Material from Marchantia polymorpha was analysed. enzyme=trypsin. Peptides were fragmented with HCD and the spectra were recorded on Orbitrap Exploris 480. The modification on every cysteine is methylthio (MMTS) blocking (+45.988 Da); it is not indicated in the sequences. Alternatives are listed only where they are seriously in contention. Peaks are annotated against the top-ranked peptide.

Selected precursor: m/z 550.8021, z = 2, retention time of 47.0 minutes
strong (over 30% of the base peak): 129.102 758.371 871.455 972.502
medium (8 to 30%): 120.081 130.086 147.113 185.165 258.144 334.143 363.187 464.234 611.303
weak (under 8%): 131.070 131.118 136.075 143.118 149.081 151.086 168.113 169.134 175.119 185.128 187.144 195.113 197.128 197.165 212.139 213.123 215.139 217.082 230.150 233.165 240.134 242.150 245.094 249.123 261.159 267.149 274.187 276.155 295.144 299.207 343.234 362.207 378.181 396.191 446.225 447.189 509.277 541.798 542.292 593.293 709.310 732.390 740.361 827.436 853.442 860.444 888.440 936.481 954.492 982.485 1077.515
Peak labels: 147.113: y1, 276.155: y2, 363.187: y3, 464.234: y4, 611.303: y5, 758.371: y6, 871.455: y7, 972.502: y8, 230.150: b2, 343.234: b3, 954.492: b8, 129.102: y1-18, 130.086: y1-17, 258.144: y2-18, 446.225: y4-18, 593.293: y5-18, 740.361: y6-18, 853.442: y7-18, 212.139: b2-18, 213.123: b2-17, 936.481: b8-18, 541.798: precursor-18^2, 542.292: precursor-17^2, 187.144: TI-28 internal, 197.128: TI-18 internal, 215.139: TI internal, 217.082: SE internal, 233.165: IF-28 internal, 249.123: FT internal, 261.159: IF internal, 267.149: FF-28 internal, 295.144: FF internal, 362.207: TIF internal, 378.181: FFT-18 internal, 396.191: FFT internal, 509.277: TIFF internal, 120.081: immonium F
Likeliest peptide: KTIFFTSEK, 0.99
PTMs: none; Chemical formula: C52H81N11O15; Calculated monoisotopic mass: 1099.5914 Da; Mass error: -1.6 ppm; Explained intensity: 78%; Bonds covered: 8 of 8; From protein: Uncharacterized protein (AXG93_163s1270, A0A176VCA7); Species: Marchantia polymorpha; Measured neutral mass: 1099.590 Da